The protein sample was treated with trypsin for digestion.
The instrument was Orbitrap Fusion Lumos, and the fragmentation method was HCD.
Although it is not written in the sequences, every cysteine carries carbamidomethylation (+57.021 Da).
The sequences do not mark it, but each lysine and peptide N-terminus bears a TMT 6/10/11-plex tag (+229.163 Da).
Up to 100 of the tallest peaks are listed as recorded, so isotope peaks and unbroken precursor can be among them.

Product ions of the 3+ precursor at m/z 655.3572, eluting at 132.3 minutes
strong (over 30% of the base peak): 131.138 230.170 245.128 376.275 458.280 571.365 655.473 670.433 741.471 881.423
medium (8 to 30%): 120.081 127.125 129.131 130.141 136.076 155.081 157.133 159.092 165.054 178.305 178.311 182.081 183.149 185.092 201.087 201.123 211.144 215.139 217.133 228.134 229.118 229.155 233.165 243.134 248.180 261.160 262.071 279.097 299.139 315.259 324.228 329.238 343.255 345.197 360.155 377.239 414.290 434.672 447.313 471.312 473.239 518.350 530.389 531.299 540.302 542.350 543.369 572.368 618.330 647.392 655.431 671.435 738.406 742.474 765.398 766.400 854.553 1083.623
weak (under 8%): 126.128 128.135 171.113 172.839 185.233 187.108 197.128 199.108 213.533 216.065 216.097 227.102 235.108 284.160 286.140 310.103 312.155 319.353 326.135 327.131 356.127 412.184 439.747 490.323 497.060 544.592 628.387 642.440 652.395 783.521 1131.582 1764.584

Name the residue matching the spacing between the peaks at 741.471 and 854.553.
The gap equals 113.082 and corresponds to leucine or isoleucine (L/I), which has a residue mass of 113.084.

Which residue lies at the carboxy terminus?
Tyrosine, i.e. Y.

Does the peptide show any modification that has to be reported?
None.

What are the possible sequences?
VEIVAINDPFIDLNY
Probability correct: 99%

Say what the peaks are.
imm F = 120.081, reporter ion = 126.128, reporter ion = 127.125, reporter ion = 128.135, reporter ion = 129.131, reporter ion = 130.141, reporter ion = 131.138, imm Y = 136.076, y1 = 182.081, intact tag = 230.170, y2-NH3 = 279.097, NDP internal = 327.131, b1 = 329.238, DPF internal = 360.155, b2 = 458.280, DPFI internal = 473.239, a3 = 543.369, b3 = 571.365, b3 iso1 = 572.368, a4 = 642.440, b4 = 670.433, b4 iso1 = 671.435, b5 = 741.471, b5 iso1 = 742.474, b6 = 854.553, b8 = 1083.623